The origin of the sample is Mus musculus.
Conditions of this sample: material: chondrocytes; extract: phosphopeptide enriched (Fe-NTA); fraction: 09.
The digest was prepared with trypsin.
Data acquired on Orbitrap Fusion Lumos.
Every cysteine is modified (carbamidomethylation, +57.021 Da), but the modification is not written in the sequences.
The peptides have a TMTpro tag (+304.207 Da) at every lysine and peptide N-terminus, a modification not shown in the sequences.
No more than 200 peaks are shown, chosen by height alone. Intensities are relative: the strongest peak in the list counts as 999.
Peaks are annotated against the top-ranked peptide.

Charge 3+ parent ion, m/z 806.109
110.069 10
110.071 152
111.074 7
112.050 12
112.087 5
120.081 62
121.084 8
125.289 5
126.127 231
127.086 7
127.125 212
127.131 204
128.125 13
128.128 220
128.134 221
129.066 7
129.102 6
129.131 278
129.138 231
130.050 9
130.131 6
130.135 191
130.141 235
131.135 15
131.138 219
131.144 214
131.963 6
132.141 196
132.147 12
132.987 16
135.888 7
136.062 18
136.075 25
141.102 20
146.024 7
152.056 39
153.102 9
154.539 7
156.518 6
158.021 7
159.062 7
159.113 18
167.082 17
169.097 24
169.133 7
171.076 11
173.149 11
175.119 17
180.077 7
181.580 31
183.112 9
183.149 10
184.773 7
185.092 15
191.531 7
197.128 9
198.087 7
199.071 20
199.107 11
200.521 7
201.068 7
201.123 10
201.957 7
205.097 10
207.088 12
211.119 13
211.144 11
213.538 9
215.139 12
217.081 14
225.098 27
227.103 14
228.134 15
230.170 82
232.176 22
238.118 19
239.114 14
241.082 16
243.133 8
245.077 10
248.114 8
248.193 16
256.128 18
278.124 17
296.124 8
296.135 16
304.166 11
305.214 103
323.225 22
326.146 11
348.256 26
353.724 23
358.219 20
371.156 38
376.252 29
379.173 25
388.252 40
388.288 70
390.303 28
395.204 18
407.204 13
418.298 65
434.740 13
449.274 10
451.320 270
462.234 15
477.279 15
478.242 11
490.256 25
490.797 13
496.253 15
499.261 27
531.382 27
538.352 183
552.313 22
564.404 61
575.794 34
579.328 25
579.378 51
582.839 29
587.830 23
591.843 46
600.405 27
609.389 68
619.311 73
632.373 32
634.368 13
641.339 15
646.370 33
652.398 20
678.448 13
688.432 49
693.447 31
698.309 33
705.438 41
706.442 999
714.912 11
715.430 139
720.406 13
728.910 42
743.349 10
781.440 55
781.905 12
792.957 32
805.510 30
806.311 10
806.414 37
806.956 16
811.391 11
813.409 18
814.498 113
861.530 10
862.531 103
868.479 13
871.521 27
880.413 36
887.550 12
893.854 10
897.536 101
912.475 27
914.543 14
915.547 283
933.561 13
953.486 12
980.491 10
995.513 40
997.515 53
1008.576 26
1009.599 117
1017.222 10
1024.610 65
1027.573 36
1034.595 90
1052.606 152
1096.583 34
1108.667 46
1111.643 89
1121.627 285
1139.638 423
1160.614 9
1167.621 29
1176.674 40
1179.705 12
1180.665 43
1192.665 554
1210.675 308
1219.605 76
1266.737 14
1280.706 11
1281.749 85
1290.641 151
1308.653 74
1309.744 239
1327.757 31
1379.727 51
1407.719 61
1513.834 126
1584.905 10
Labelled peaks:
immonium H	110.071
immonium H isotope	111.074
immonium F	120.081
immonium F isotope	121.084
tag reporter	126.127
tag reporter	127.125
tag reporter	127.131
tag reporter	128.125
tag reporter	128.128
tag reporter	128.134
tag reporter	129.131
tag reporter	129.138
tag reporter	130.131
tag reporter	130.135
tag reporter	130.141
tag reporter	131.135
tag reporter	131.138
tag reporter	131.144
tag reporter	132.141
tag reporter	132.147
int(PA-CO)	141.102
int(PA)	169.097
int(VP-CO)	169.133
int(VT-H2O)	183.112
int(VP)	197.128
int(VT)	201.123
int(FG)	205.097
int(HS-H2O)	207.088
int(TH-CO)	211.119
int(HS)	225.098
int(PAS-H2O)	238.118
int(TH)	239.114
int(PAS)	256.128
int(HSA-H2O)	278.124
int(HSA)	296.135
int(VFG)	304.166
intact tag	305.214
int(THS)	326.146
y4^2+	353.724
a1	390.303
int(HSAV)	395.204
b1	418.298
y1	451.320
b2	531.382
y2	538.352
b7^2+	575.794
b3-H3PO4	600.405
y3	609.389
b8^2+	619.311
y4-H2O	688.432
y4	706.442
b4-H3PO4	715.430
b11-H3PO4^2+	728.910
b4	813.409
b5-H3PO4	814.498
y6	862.531
b5	912.475
b6-H3PO4	915.547
b6-H2O	995.513
y7	1009.599
b7-H3PO4	1052.606
y8	1108.667
b8-H3PO4	1139.638
y9	1179.705
b9-H3PO4	1210.675
b8-H2O	1219.605
y10	1266.737
b9-H2O	1290.641
b9	1308.653
b10-H3PO4	1309.744
a10	1379.727
b10	1407.719
b12-H3PO4	1513.834
Possible sequences:
* ILS[+79.9663]DVTHSAVFGVPASK (confident, 99%)
PTMs: phosphorylation on S3
Molecular formula: C94[13C]14H177N22[15N]4O33P
Calculated mass: 2415.3060 Da
Share of listed intensity explained: 68%
Backbone bonds with an ion: 13 of 16
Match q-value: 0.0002
Source protein: AP2-associated protein kinase 1 (Aak1, Q3UHJ0)
Residues: 633-649
Species: Mus musculus
Residues the ladder does not order: S3-D4, T6-H7, G12-V13